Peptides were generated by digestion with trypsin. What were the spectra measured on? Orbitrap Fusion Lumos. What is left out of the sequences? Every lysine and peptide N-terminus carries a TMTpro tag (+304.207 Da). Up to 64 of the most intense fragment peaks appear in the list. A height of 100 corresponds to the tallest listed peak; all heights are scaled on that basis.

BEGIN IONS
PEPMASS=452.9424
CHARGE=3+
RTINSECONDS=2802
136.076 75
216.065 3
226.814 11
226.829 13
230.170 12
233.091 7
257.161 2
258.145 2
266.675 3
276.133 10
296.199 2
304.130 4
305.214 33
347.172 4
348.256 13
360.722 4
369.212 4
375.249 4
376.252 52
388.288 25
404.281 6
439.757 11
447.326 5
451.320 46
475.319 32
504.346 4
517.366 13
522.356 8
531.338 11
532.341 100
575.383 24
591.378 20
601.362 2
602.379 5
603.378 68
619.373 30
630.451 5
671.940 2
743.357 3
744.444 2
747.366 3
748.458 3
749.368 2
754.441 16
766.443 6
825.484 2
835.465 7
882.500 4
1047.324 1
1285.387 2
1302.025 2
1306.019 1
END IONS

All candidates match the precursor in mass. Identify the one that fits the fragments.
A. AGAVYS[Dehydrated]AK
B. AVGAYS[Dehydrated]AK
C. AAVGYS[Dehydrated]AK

B (AVGAYS[Dehydrated]AK). Count of matched b and y ions: 8 for A, 12 for B and 8 for C.

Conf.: 90%
Ion assignments: imm Y at 136.076; internal YS[Dehydrated] at 233.091; internal AYS[Dehydrated] at 304.130; intact tag at 305.214; a1 at 348.256; y4-17^2 at 369.212; b1 at 376.252; a2 at 447.326; y1 at 451.320; b2 at 475.319; a3 at 504.346; y2 at 522.356; b3 at 532.341; a4 at 575.383; y3 at 591.378; b4 at 603.378; y4 at 754.441; b5 at 766.443; y5 at 825.484; b6 at 835.465; y6 at 882.500